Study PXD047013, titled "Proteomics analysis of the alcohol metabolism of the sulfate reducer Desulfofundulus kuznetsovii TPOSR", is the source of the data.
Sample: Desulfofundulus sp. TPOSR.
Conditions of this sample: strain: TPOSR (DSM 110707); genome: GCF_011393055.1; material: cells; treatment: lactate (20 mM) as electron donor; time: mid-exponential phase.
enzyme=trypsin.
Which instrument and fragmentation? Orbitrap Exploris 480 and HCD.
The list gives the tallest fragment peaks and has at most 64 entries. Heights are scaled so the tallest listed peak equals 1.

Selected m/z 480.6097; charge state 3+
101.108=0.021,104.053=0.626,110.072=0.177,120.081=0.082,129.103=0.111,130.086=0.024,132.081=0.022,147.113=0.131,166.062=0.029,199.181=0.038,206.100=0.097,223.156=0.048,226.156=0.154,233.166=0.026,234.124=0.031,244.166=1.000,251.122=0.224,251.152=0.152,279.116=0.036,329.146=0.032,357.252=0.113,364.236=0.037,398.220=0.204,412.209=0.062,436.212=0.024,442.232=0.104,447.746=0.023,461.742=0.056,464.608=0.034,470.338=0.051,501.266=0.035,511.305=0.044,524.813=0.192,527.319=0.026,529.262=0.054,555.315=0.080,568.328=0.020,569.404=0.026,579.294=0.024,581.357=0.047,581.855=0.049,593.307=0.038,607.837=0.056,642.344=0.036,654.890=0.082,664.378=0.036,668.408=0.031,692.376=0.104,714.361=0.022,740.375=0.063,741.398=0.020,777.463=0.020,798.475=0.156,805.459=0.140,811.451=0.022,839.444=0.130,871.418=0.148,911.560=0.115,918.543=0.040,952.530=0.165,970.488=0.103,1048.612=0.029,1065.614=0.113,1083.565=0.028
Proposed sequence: MFLHLGGDVIIPK, probability 0.99
Mods: none
Elemental formula: C68H110N16O16S
Mass error: +4.6 ppm
Share of listed intensity explained: 72%
Bonds covered: 10 of 12
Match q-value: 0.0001
Protein match: DUF370 domain-containing protein (SAMN02745219_00790, A0A1M6D1N4)
Protein positions: 1-13
Observed mass: 1438.807 Da
Order taken from the database: G6-D8
Fragment assignments:
mz,ion
101.108,K immonium
104.053,M immonium
110.072,H immonium
120.081,F immonium
129.103,y(1)-H2O
130.086,y(1)-NH3
147.113,y(1)
223.156,LH-CO internal
226.156,y(2)-H2O
244.166,y(2)
251.122,a(2)
251.152,LH internal
279.116,b(2)
329.146,GGDV internal
357.252,y(3)
364.236,LHL internal
398.220,FLH internal
436.212,b(8) 2+
470.338,y(4)
501.266,a(4)
511.305,FLHL internal
524.813,y(10) 2+
529.262,b(4)
569.404,y(5)
581.357,y(11) 2+
581.855,y(11) 2+ isotope
642.344,b(5)
654.890,y(12) 2+
798.475,y(8)
871.418,b(8)
911.560,y(9)
970.488,b(9)
1048.612,y(10)
1083.565,b(10)